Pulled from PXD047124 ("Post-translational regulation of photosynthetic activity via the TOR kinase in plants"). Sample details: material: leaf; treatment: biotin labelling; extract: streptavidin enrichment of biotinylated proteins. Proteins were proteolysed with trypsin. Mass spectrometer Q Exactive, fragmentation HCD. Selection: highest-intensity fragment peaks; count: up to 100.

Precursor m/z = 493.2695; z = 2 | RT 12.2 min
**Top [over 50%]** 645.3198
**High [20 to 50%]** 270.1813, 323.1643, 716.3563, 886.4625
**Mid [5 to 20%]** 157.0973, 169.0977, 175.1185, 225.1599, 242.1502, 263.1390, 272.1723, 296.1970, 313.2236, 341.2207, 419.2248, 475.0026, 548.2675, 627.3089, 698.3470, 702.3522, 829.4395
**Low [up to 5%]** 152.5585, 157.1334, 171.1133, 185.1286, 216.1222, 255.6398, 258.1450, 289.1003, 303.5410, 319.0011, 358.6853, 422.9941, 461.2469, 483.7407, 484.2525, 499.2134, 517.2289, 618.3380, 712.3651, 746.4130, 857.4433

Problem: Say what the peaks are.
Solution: y6 at 645.3198 | y7 at 716.3563 | b3 at 270.1813 | y9 at 886.4625 | y6(2+) at 323.1643 | internal-AP at 169.0977 | b2 at 157.0973 | y4 at 419.2248 | a4 at 313.2236 | y8 at 829.4395 | internal-GLA at 242.1502 | y5 at 548.2675 | y6-18 at 627.3089 | b4 at 341.2207 | y7-18 at 698.3470 | internal-LA-28 at 157.1334 | internal-LA at 185.1286 | y7(2+) at 358.6853 | internal-PEGSQ at 499.2134 | internal-GL at 171.1133 | y2-17 at 258.1450

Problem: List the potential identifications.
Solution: VGLAPEGSQK
Confidence in the match: near certain, 99%